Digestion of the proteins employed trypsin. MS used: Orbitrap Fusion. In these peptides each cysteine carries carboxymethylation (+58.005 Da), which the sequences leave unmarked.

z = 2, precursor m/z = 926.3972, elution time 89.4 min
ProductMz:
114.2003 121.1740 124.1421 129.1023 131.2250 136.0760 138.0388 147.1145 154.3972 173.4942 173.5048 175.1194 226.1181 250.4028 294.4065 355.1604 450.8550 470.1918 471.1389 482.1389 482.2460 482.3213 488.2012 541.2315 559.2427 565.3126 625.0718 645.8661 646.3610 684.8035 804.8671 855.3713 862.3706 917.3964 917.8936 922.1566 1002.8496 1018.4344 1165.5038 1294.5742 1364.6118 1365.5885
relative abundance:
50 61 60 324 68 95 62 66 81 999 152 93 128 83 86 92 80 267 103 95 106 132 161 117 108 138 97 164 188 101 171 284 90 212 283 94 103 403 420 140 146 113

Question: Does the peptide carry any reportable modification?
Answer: Negative.

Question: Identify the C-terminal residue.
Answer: R, that is, arginine.

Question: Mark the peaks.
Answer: 136.0760 imm. Y, 175.1194 y1, 355.1604 b3-H2O, 470.1918 b4-H2O, 488.2012 b4, 541.2315 b5-H2O, 559.2427 b5, 565.3126 y4, 855.3713 y6, 917.3964 precursor-H2O^2+, 917.8936 precursor-NH3^2+, 1018.4344 y7, 1165.5038 y8, 1364.6118 y10

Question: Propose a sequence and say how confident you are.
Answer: EDKDAQFYCELNYR (prob. 99%)

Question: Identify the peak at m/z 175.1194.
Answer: m/z 175.1194 is labelled y1, which refers to the last residue (R), charge 1+.

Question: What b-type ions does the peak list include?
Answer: b4 and b5.

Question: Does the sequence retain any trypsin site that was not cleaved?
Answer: Missed sites: 1, after K3.

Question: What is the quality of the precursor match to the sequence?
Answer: From the calculated m/z, 926.3963, an error of +0.9 ppm follows.